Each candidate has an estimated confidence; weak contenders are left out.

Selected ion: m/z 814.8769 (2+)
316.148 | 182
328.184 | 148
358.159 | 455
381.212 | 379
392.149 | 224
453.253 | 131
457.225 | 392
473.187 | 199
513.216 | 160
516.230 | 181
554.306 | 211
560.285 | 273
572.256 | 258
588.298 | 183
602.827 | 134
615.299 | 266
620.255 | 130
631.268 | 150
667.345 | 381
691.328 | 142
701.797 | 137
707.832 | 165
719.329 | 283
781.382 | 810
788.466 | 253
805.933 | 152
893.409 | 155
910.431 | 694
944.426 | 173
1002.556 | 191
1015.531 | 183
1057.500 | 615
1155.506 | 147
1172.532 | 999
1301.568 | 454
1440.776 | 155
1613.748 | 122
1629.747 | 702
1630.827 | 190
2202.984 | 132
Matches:
#1 VDLEDFENNTAYAK: very strong
Modified residues: none
Elemental formula: C71H105N17O27
Precursor error: +1.6 ppm
Bonds covered: 8 of 13
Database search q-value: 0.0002
From protein: Microfibril-associated glycoprotein 4 (MFAP4, P55083)
Protein positions: 130-143
Organism: Homo sapiens
Peak labels: 1172.532 y10; 781.382 y7; 910.431 y8; 1057.500 y9; 1301.568 y11; 457.225 b4; 667.345 y6; 381.212 y3; 719.329 b6; 572.256 b5; 392.149 internal-EDF; 473.187 internal-DLED; 707.832 y12^2+; 893.409 y8-NH3; 328.184 b3; 1155.506 y10-NH3; 691.328 a6

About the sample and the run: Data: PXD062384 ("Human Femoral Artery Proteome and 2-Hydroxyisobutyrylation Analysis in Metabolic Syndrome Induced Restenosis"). Sample: Homo sapiens. The study examines how metabolic syndrome relates to restenosis after stenting in peripheral arterial disease, profiling the proteome and lysine 2-hydroxyisobutyrylation (Khib) in human femoral artery tissue. Whole-proteome and Khib-modified peptide analyses were performed on restenotic vessels from patients with and without metabolic syndrome. The sample was digested using trypsin. Measured on timsTOF Pro. The software merged each recognised isotope cluster into one peak at charge 1.